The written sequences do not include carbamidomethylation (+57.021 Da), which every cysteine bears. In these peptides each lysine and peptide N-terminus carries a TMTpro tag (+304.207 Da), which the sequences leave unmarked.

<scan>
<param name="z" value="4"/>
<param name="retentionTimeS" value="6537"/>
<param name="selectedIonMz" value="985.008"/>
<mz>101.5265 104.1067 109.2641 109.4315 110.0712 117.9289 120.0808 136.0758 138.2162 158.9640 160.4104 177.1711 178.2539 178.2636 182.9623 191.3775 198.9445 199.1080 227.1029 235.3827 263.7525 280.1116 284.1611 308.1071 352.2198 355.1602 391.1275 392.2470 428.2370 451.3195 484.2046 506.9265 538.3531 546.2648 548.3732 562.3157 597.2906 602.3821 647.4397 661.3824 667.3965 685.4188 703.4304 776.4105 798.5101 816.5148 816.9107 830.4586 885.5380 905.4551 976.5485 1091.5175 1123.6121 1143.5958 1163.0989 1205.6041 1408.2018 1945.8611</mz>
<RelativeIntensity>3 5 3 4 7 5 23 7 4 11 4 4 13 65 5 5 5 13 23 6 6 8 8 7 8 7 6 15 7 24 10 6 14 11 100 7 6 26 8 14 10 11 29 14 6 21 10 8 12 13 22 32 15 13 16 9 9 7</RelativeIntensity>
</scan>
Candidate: SPLTICFPEYTGPSAFTEAVAHIQGQYESK, 90%
Mods: only the fixed ones | Formula: C166[13C]14H272N38[15N]4O54S | Matched intensity: 33% | Bond coverage: 11 of 29 | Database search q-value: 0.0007 | Species: Mus musculus | Neutral mass: 3936.003 Da
Fragment matches: H immonium 110.0712; F immonium 120.0808; Y immonium 136.0758; b1 392.2470; y1 451.3195; y2 538.3531; b3 602.3821; y3 667.3965; b4-H2O 685.4188; b4 703.4304; b5-H2O 798.5101; b5 816.5148; y4 830.4586; b6 976.5485; b7 1123.6121; y7 1143.5958

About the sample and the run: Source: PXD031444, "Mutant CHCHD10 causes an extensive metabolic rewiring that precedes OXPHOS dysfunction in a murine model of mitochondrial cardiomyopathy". The sample under study is from Mus musculus. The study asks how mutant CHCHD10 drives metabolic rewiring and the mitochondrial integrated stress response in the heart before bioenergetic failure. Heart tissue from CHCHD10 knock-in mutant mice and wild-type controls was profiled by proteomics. Conditions of this sample: material: heart. Proteins were cut into peptides with trypsin. Acquisition: HCD on Orbitrap Fusion Lumos.